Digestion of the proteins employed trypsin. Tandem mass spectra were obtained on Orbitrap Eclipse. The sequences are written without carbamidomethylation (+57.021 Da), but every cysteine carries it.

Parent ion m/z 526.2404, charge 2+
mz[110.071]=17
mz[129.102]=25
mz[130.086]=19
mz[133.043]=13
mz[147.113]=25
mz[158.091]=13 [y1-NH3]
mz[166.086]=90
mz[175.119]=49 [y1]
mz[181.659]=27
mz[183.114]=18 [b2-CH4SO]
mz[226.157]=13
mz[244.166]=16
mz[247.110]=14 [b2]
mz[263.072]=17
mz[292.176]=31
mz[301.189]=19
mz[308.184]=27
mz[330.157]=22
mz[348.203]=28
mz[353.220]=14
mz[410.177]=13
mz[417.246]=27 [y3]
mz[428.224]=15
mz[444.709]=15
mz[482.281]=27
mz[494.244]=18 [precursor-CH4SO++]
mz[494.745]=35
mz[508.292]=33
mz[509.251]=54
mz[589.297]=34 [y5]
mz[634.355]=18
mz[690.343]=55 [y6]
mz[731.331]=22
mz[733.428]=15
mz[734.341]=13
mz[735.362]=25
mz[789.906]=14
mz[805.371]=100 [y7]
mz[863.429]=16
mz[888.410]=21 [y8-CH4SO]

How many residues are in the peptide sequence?
Residue count: 9.

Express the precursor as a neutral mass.
1050.466 Da, which is the difference m/z − 1.00728 multiplied by 2.

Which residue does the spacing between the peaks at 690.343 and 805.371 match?
gap=115.028; residue=aspartate (D); residue mass=115.027

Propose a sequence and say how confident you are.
{"VM[+15.9949]DTGDLER": "secure, 99%"}

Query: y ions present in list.
y1, y3, y5, y6 and y7.

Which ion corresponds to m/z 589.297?
m/z 589.297: y5, the last 5 residues (GDLER), charge 1+.

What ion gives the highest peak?
The signal at m/z 805.371 corresponds to y7, namely the last 7 residues (DTGDLER), charge 1+.